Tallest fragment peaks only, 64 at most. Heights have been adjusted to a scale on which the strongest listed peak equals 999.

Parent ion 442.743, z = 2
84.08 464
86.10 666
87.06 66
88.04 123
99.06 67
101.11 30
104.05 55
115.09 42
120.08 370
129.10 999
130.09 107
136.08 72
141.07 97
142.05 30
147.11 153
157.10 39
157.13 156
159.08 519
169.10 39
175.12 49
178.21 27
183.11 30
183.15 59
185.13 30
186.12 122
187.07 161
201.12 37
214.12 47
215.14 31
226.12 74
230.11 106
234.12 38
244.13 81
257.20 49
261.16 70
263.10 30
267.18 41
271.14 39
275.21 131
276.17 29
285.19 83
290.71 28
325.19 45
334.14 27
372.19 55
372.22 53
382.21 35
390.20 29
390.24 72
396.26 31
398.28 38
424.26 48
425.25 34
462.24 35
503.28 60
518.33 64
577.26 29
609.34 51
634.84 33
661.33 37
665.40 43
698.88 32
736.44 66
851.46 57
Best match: none found
Measured neutral mass: 883.471 Da

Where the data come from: organism=Borreliella burgdorferi. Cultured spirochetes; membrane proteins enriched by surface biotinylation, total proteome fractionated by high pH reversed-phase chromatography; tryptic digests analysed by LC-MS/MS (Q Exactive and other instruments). Recorded for this sample: run type: fraction series; strain: B31-5A4; extract: total proteome, high pH reversed-phase fractionation; fraction: fraction 10.